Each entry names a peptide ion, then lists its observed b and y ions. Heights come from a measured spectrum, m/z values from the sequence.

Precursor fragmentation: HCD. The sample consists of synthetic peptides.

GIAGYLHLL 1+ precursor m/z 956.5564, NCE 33
{171.113, 5} (b2);
{242.150, 5} (b3);
{245.186, 7} (y2);
{299.171, 13} (b4);
{382.245, 75} (y3);
{462.235, 43} (b5);
{495.329, 13} (y4);
{575.319, 13} (b6);
{712.378, 100} (b7);
{715.414, 5} (y6);
{786.451, 8} (y7);
{825.462, 38} (b8)

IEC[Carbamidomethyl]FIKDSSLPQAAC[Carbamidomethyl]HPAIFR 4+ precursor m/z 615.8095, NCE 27
{175.119, 2} (y1);
{243.134, 16} (b2);
{302.184, 7} (y5^2+);
{322.187, 2} (y2);
{370.714, 1} (y6^2+);
{390.866, 1} (y10^3+);
{403.165, 5} (b3);
{423.217, 89} (y11^3+);
{435.271, 1} (y3);
{450.729, 2} (y7^2+);
{453.723, 1} (b7^2+);
{460.912, 3} (y12^3+);
{486.248, 4} (y8^2+);
{497.239, 1} (b8^2+);
{506.309, 1} (y4);
{521.766, 15} (y9^2+);
{540.755, 2} (b9^2+);
{550.233, 5} (b4);
{585.795, 7} (y10^2+);
{597.297, 1} (b10^2+);
{599.974, 3} (y16^3+);
{603.361, 12} (y5);
{634.322, 100} (y11^2+);
{637.668, 2} (y17^3+);
{663.317, 5} (b5);
{686.691, 4} (y18^3+);
{690.864, 2} (y12^2+);
{734.380, 3} (y13^2+);
{740.035, 26} (y19^3+);
{777.896, 1} (y14^2+);
{783.049, 11} (y20^3+);
{835.409, 2} (y15^2+);
{899.457, 1} (y16^2+);
{900.451, 4} (y7);
{906.439, 1} (b7);
{955.999, 1} (y17^2+);
{971.488, 2} (y8);
{993.471, 1} (b8);
{1042.525, 4} (y9);
{1080.503, 8} (b9);
{1170.584, 1} (y10);
{1193.587, 5} (b10);
{1267.636, 1} (y11)

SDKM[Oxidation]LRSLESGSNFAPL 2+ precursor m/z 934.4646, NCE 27
{229.155, 100} (y2);
{300.192, 10} (y3);
{331.161, 2} (b3);
{654.317, 2} (b12^2+);
{705.357, 2} (y7);
{711.338, 18} (b13^2+);
{747.382, 2} (b6);
{784.872, 24} (b14^2+);
{820.391, 55} (b15^2+);
{833.435, 2} (y15^2+);
{834.414, 2} (b7);
{868.917, 4} (b16^2+);
{947.498, 3} (b8);
{1076.541, 6} (b9);
{1163.573, 2} (b10);
{1220.594, 2} (b11);
{1307.626, 3} (b12);
{1421.669, 3} (b13);
{1568.737, 5} (b14);
{1639.774, 24} (b15)

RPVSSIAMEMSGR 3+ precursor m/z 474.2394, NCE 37
{175.119, 34} (y1);
{232.140, 13} (y2);
{254.161, 4} (b2);
{319.172, 41} (y3);
{353.230, 6} (b3);
{440.262, 5} (b4);
{450.213, 100} (y4);
{527.294, 97} (b5);
{579.255, 87} (y5);
{640.378, 74} (b6);
{710.296, 68} (y6);
{711.415, 77} (b7);
{781.333, 37} (y7);
{842.455, 18} (b8);
{971.498, 7} (b9)

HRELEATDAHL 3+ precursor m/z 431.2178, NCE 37
{132.102, 16} (y1);
{147.587, 20} (b2^2+);
{212.109, 57} (b3^2+);
{268.651, 39} (b4^2+);
{269.161, 77} (y2);
{294.167, 37} (b2);
{333.172, 100} (b5^2+);
{340.198, 25} (y3);
{368.690, 54} (b6^2+);
{419.214, 23} (b7^2+);
{423.210, 33} (b3);
{455.225, 16} (y4);
{476.728, 82} (b8^2+);
{536.294, 40} (b4);
{665.337, 70} (b5);
{736.374, 29} (b6);
{952.448, 53} (b8)

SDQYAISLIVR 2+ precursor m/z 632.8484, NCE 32
{175.119, 17} (y1);
{203.066, 23} (b2);
{274.187, 11} (y2);
{331.125, 40} (b3);
{350.739, 1} (y6^2+);
{387.271, 12} (y3);
{494.188, 12} (b4);
{500.355, 14} (y4);
{565.225, 9} (b5);
{587.388, 81} (y5);
{678.309, 1} (b6);
{700.472, 74} (y6);
{771.509, 100} (y7);
{878.425, 1} (b8);
{934.572, 65} (y8);
{1062.631, 5} (y9)

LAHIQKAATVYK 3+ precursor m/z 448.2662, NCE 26
{147.113, 34} (y1);
{185.128, 26} (b2);
{310.176, 24} (y2);
{322.187, 39} (b3);
{326.687, 3} (y6^2+);
{346.216, 11} (b6^2+);
{381.735, 25} (b7^2+);
{390.734, 7} (y7^2+);
{409.245, 7} (y3);
{417.253, 10} (b8^2+);
{435.271, 9} (b4);
{454.764, 8} (y8^2+);
{467.777, 6} (b9^2+);
{510.292, 25} (y4);
{511.306, 40} (y9^2+);
{517.311, 9} (b10^2+);
{563.330, 20} (b5);
{579.835, 100} (y10^2+);
{581.329, 51} (y5);
{615.354, 79} (y11^2+);
{652.366, 34} (y6);
{691.425, 10} (b6);
{780.461, 9} (y7);
{833.499, 4} (b8);
{908.520, 7} (y8);
{1021.604, 3} (y9)

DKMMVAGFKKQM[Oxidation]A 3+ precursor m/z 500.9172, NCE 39
{237.090, 45} (y2);
{244.129, 100} (b2);
{311.173, 16} (y5^2+);
{365.149, 22} (y3);
{375.170, 90} (b3);
{384.707, 11} (y6^2+);
{413.218, 52} (y7^2+);
{448.737, 63} (y8^2+);
{493.244, 95} (y4);
{498.271, 33} (y9^2+);
{506.210, 75} (b4);
{563.791, 42} (y10^2+);
{605.279, 37} (b5);
{621.339, 62} (y5);
{768.407, 23} (y6);
{825.429, 82} (y7);
{896.466, 86} (y8);
{995.534, 23} (y9)

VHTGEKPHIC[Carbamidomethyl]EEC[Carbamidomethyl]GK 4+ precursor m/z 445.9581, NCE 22
{237.135, 56} (b2);
{333.851, 10} (b9^3+);
{364.165, 30} (y3);
{387.194, 27} (b10^3+);
{391.644, 30} (y6^2+);
{430.208, 32} (b11^3+);
{443.730, 73} (b8^2+);
{448.186, 32} (y7^2+);
{473.222, 13} (b12^3+);
{493.208, 12} (y4);
{500.272, 15} (b9^2+);
{515.566, 55} (y13^3+);
{524.246, 10} (b5);
{561.252, 100} (y14^3+);
{565.242, 31} (y9^2+);
{622.250, 16} (y5);
{629.289, 9} (y10^2+);
{782.281, 34} (y6)